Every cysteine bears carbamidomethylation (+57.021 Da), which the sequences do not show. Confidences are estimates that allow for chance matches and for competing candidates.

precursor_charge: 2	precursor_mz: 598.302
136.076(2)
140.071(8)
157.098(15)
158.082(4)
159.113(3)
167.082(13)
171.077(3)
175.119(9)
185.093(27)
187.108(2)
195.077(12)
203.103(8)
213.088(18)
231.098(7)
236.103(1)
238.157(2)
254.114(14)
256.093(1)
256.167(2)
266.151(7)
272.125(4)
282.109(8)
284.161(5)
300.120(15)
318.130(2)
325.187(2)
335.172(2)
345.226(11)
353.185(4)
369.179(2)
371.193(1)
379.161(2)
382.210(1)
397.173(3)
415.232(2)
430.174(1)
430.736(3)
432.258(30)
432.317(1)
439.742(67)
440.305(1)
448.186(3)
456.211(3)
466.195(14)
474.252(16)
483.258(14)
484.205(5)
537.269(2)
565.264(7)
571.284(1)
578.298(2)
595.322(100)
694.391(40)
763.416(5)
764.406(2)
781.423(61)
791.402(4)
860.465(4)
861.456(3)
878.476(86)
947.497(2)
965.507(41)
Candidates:
1. ETSPSVYSGIR - 0.99
Protein: Inositol polyphosphate-5-phosphatase A (INPP5A, Q14642); Position in protein: 196-206; Precursor neutral mass: 1194.589 Da; Order not shown by the fragments: E1-T2, G9-I10
Ion assignments:
y5 595.322
y8 878.476
y8(2+) 439.742
y7 781.423
y9 965.507
y6 694.391
y4 432.258
internal SP 185.093
b2-H2O 213.088
y9-H2O(2+) 474.252
internal SP-CO 157.098
b3-H2O 300.120
internal SPS-H2O 254.114
y9(2+) 483.258
internal SP-H2O 167.082
y3 345.226
y1 175.119
a2 203.103
b2 231.098
internal PSV-H2O 266.151
b5-H2O 484.205
y7-H2O 763.416
internal PSV 284.161
y8-H2O 860.465
internal SPS 272.125
y8-NH3 861.456
internal SV-CO 159.113
b4-H2O 397.173
y8-H2O(2+) 430.736
y5-NH3 578.298
b3 318.130
y4-NH3 415.232
y9-H2O 947.497
immonium Y 136.076
internal SV 187.108
internal SPSV 371.193
y7-H2O(2+) 382.210

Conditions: The sample derives from Homo sapiens. Note that fragmentation was by HCD.